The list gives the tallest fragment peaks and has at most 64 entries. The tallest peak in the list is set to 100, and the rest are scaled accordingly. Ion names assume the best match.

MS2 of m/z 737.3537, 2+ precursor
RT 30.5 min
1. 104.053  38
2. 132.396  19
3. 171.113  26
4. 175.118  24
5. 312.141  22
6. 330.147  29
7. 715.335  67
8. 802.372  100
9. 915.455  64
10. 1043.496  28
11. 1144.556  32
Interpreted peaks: y1 (175.118) | y6 (715.335) | y7 (802.372) | y8 (915.455) | y10 (1144.556) | b3 (330.147) | b3-H2O (312.141) | a2 (171.113) | M immonium (104.053)
Putative peptide: TPMTQLSPADQER 99%
PTMs: none; Elemental formula: C60H100N18O23S; Mass error: -0.1 ppm; Intensity explained: 89%; Backbone bonds with an ion: 5 of 12

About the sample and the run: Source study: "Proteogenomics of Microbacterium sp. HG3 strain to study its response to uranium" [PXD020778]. Source organism: Microbacterium sp. The sample: strain: HG3. Proteins were subjected to digestion with trypsin. The mass spectrometer used for acquisition was Q Exactive HF.